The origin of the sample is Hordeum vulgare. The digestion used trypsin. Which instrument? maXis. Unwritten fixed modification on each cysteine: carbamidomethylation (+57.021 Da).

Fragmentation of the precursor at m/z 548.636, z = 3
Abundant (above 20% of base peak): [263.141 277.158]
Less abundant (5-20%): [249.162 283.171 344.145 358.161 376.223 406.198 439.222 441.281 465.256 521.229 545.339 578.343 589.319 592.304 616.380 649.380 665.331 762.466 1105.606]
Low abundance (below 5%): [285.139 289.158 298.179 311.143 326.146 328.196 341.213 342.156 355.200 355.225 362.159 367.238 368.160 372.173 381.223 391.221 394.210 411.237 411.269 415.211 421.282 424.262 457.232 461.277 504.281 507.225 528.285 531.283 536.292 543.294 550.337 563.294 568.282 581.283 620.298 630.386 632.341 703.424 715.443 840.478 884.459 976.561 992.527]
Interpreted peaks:
m/z 263.14: y2
m/z 376.22: y3
m/z 703.42: y6
m/z 840.48: y7
m/z 277.16: b2
m/z 406.20: b3
m/z 521.23: b4
m/z 620.30: b5
m/z 249.16: a2
m/z 592.30: a5
m/z 344.15: internal-EDV
m/z 457.23: internal-LEDV
Proposed peptide: YLEDVLAHKQAIPF
Match probability: 99%
Modifications: none
Formula: C78H118N18O21
Calculated mass: 1642.8719 Da
Intensity explained: 44%
Bonds covered: 8 of 13
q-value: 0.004
Termini: one end was not made by the enzyme